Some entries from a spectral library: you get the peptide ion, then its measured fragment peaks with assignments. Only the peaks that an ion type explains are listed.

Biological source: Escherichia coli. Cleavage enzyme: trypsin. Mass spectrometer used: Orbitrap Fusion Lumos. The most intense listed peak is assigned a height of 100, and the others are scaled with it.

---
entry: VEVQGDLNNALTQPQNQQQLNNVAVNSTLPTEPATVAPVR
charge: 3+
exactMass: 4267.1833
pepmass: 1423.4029
peaks:
  - [175.119, 5, "y1"]
  - [229.118, 5, "b2"]
  - [371.240, 13, "y3"]
  - [442.277, 17, "y4"]
  - [468.220, 4, "QPQN internal"]
  - [541.346, 4, "y5"]
  - [596.278, 5, "PQNQQ internal"]
  - [642.393, 4, "y6"]
  - [724.336, 7, "PQNQQQ internal"]
  - [741.379, 3, "b7"]
  - [810.483, 46, "y8"]
  - [939.525, 6, "y9"]
  - [1023.475, 4, "b10-NH3"]
  - [1040.501, 11, "b10"]
  - [1040.572, 4, "y10"]
  - [1137.625, 100, "y11"]
  - [1153.584, 5, "b11"]
  - [1236.619, 6, "b12-H2O"]
  - [1250.710, 13, "y12"]
  - [1351.759, 9, "y13"]
  - [1364.683, 3, "b13-H2O"]
  - [1365.672, 4, "b13-NH3"]
  - [1382.692, 5, "b13"]
  - [1438.788, 12, "y14"]
  - [1552.833, 24, "y15"]
  - [1651.902, 8, "y16"]
  - [1722.941, 16, "y17"]
Est. probability: 99%

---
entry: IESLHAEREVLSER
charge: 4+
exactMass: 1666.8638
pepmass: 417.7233
peaks:
  - [175.119, 26, "y1"]
  - [215.139, 13, "a2"]
  - [391.193, 12, "y3"]
  - [409.214, 68, "y10+++"]
  - [444.749, 9, "y7++"]
  - [446.908, 6, "y11+++"]
  - [504.278, 12, "y4"]
  - [509.270, 14, "y8++"]
  - [544.789, 100, "y9++"]
  - [604.806, 7, "y10-NH3++"]
  - [613.318, 70, "y10++"]
  - [669.859, 17, "y11++"]
  - [713.375, 8, "y12++"]
  - [732.387, 5, "y6"]
Est. probability: 99%

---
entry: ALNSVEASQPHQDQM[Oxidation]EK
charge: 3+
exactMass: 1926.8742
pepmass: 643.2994
peaks:
  - [157.134, 91, "a2"]
  - [159.113, 17, "SV-CO internal"]
  - [174.087, 16, "NS-CO internal"]
  - [185.128, 44, "b2"]
  - [187.108, 17, "SV internal"]
  - [202.082, 22, "NS internal"]
  - [216.098, 12, "SQ internal"]
  - [229.118, 12, "VE internal"]
  - [258.145, 16, "y2-H2O"]
  - [283.140, 14, "NSV-H2O internal"]
  - [299.172, 19, "b3"]
  - [301.151, 15, "NSV internal"]
  - [368.193, 16, "b4-H2O"]
  - [514.727, 43, "y8++"]
  - [570.248, 15, "y9-NH3++"]
  - [622.272, 24, "y10++"]
  - [657.792, 29, "y11++"]
  - [713.307, 22, "y12-H2O++"]
  - [722.312, 43, "y12++"]
  - [771.846, 22, "y13++"]
  - [931.393, 13, "y7"]
  - [964.447, 59, "p++"]
  - [1028.447, 100, "y8"]
Est. probability: 99%